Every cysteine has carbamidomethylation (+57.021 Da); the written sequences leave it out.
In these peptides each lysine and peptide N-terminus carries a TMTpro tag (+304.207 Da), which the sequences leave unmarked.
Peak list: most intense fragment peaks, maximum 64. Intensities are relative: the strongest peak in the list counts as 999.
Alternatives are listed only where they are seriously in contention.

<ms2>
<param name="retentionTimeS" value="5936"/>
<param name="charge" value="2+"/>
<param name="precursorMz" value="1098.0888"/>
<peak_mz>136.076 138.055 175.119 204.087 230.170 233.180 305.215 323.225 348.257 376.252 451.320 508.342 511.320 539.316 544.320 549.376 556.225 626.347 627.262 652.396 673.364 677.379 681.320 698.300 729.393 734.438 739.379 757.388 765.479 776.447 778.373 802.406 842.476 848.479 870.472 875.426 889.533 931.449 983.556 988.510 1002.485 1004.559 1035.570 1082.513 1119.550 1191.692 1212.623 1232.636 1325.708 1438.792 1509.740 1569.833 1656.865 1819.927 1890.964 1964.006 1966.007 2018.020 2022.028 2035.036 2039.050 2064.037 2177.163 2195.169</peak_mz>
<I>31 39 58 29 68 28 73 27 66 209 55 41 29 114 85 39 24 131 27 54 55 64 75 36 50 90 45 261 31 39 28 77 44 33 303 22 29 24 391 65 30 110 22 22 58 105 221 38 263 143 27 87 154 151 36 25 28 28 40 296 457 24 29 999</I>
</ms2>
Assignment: AYSMILLPAEEEAAVGAR
ID confidence: 99%
Modified residues: only the fixed ones | Monoisotopic mass: 2194.1628 Da | Share of listed intensity explained: 65% | Order taken from the database: L7-P8, A13-A17
Fragment annotation: 136.076: Y immonium | 175.119: y(1) | 305.215: cleaved tag | 348.257: a(1) | 376.252: b(1) | 511.320: a(2) | 539.316: b(2) | 544.320: y(6) | 556.225: internal PAEEE | 626.347: b(3) | 627.262: internal PAEEEA | 673.364: y(7) | 729.393: a(4) | 739.379: b(4)-18 | 757.388: b(4) | 802.406: y(8) | 842.476: a(5) | 870.472: b(5) | 931.449: y(9) | 983.556: b(6) | 1002.485: y(10) | 1082.513: y(11)-17 | 1212.623: y(12) | 1325.708: y(13) | 1438.792: y(14) | 1569.833: y(15) | 1656.865: y(16) | 1819.927: y(17) | 2195.169: precursor

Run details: This sample is of Rattus norvegicus origin. Young adult (8 weeks) and aged (70 weeks) rats received ethanol or water by gavage every other day ten times, then were tested for spatial memory and behavioral flexibility. Hippocampal proteomes and phosphoproteomes were compared between ethanol- and water-treated rats within each age group using TMTpro multiplexing, with one plex per age group fractionated into many runs. The protease here was trypsin. Instrument used: Q Exactive HF.